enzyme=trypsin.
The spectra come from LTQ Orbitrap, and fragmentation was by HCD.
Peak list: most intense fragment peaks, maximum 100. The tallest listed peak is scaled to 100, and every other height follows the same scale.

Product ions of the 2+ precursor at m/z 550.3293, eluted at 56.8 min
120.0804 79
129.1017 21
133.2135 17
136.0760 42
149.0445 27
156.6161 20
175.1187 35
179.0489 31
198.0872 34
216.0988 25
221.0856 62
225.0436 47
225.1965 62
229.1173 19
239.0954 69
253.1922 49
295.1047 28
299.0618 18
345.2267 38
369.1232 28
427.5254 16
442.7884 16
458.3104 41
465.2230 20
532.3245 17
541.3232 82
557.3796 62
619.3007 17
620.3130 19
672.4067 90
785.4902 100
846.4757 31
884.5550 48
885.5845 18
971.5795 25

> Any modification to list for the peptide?
No reportable modification.

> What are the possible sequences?
QSVLDVLGLR, 0.99

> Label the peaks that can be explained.
- 175.1187: y1
- 198.0872: b2-H2O
- 216.0988: b2
- 229.1173: internal LD
- 345.2267: y3
- 442.7884: y8 2+
- 458.3104: y4
- 541.3232: prec-H2O 2+
- 557.3796: y5
- 672.4067: y6
- 785.4902: y7
- 884.5550: y8

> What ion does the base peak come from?
That's y7 at m/z 785.4902, in other words the last 7 residues (LDVLGLR), charge 1+.